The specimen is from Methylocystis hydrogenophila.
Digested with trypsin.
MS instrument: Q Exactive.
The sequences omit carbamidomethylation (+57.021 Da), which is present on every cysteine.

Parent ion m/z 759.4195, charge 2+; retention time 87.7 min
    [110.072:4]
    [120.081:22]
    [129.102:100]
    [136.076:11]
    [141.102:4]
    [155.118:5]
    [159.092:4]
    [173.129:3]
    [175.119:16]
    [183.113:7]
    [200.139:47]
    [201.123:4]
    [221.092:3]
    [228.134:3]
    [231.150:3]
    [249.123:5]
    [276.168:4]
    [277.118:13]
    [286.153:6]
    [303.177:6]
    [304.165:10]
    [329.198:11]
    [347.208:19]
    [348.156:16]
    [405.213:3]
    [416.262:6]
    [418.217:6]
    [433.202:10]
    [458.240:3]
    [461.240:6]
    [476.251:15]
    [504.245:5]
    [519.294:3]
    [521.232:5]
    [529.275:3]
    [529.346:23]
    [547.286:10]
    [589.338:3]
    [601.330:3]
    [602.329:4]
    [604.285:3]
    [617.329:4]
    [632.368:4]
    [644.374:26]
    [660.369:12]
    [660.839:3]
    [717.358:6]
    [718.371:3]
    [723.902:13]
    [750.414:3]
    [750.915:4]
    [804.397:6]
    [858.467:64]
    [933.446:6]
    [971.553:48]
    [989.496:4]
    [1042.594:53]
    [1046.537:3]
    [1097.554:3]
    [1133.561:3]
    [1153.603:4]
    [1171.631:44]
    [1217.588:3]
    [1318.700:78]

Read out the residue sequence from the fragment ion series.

A precursor at m/z 759.4195 with charge 2+ means a neutral mass of 1516.824 Da.

The y series is read from the C-terminus and starts from water plus a proton (19.018):
y1 175.119: +156.101 = R
y2 303.177: +128.058 = Q
y3 416.262: +113.085 = L/I
y4 529.346: +113.084 = L/I
y5 644.374: +115.028 = D
y7 858.467: +214.093 = a gap, perhaps D + V
y8 971.553: +113.086 = L/I
y9 1042.594: +71.041 = A
y10 1171.631: +129.037 = E
y11 1318.700: +147.069 = F
From the final y ion to the full peptide (MH+): 199.13 = a gap, perhaps A + K

The b series goes from the N-terminus, and its starting value is a proton (1.007):
b2 200.139: +199.132 = a gap, perhaps A + K
b3 347.208: +147.069 = F
b4 476.251: +129.043 = E
b5 547.286: +71.035 = A
b6 660.369: +113.083 = L/I
b ion 989.496: +329.127 = a gap that this step does not resolve

Together the steps give [199.132 Da]FEAL[214.093 Da]DLLQR, with each open stretch written as its mass. Leu and Ile weigh the same, so both are written L.

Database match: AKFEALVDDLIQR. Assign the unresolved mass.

AK accounts for the 199.132 gap (calc. 199.132).
VD accounts for the 214.093 gap (calc. 214.095).
Whole peptide: calculated 1516.825 Da, measured 1516.824.

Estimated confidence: 0.99
Ions assigned: 175.119 [y1] | 303.177 [y2] | 416.262 [y3] | 529.346 [y4] | 644.374 [y5] | 858.467 [y7] | 971.553 [y8] | 1042.594 [y9] | 1171.631 [y10] | 1318.700 [y11] | 723.902 [y12^2] | 200.139 [b2] | 347.208 [b3] | 476.251 [b4] | 547.286 [b5] | 660.369 [b6] | 989.496 [b9] | 286.153 [y2-NH3] | 183.113 [b2-NH3] | 329.198 [b3-H2O] | 458.240 [b4-H2O] | 529.275 [b5-H2O] | 519.294 [a5] | 750.414 [p-H2O^2] | 249.123 [internal FE-CO] | 277.118 [internal FE] | 348.156 [internal FEA] | 405.213 [internal KFE] | 461.240 [internal FEAL] | 120.081 [F immonium] | 750.915 [p-H2O^2 isotope]